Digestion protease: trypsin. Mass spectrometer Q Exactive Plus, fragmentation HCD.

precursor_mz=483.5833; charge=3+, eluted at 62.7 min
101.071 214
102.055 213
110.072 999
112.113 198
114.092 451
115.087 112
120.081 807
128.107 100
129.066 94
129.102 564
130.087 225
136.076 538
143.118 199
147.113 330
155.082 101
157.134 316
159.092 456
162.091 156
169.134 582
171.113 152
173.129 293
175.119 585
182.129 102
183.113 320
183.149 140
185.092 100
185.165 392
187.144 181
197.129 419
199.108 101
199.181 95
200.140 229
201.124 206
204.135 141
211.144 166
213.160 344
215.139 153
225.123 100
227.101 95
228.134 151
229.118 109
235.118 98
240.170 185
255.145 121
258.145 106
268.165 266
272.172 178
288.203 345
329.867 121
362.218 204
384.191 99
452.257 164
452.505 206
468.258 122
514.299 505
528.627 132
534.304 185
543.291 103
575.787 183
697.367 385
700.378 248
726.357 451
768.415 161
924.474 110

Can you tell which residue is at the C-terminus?
Arginine [R].

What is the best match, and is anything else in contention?
1. QVAPESHWPELR (confident, 99%)

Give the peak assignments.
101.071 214 a1
102.055 213 Imm-E
110.072 999 Imm-H
112.113 198 unassigned
114.092 451 unassigned
115.087 112 unassigned
120.081 807 unassigned
128.107 100 unassigned
129.066 94 unassigned
129.102 564 unassigned
130.087 225 unassigned
136.076 538 unassigned
143.118 199 unassigned
147.113 330 unassigned
155.082 101 unassigned
157.134 316 unassigned
159.092 456 Imm-W
162.091 156 unassigned
169.134 582 unassigned
171.113 152 unassigned
173.129 293 unassigned
175.119 585 y1
182.129 102 unassigned
183.113 320 unassigned
183.149 140 unassigned
185.092 100 unassigned
185.165 392 unassigned
187.144 181 unassigned
197.129 419 unassigned
199.108 101 unassigned
199.181 95 unassigned
200.140 229 a2
201.124 206 unassigned
204.135 141 unassigned
211.144 166 unassigned
213.160 344 unassigned
215.139 153 unassigned
225.123 100 unassigned
227.101 95 unassigned
228.134 151 b2
229.118 109 unassigned
235.118 98 unassigned
240.170 185 unassigned
255.145 121 unassigned
258.145 106 unassigned
268.165 266 internal VAP
272.172 178 unassigned
288.203 345 y2
329.867 121 unassigned
362.218 204 unassigned
384.191 99 y9(3+)
452.257 164 unassigned
452.505 206 unassigned
468.258 122 unassigned
514.299 505 y4
528.627 132 unassigned
534.304 185 unassigned
543.291 103 unassigned
575.787 183 y9(2+)
697.367 385 unassigned
700.378 248 y5
726.357 451 unassigned
768.415 161 unassigned
924.474 110 y7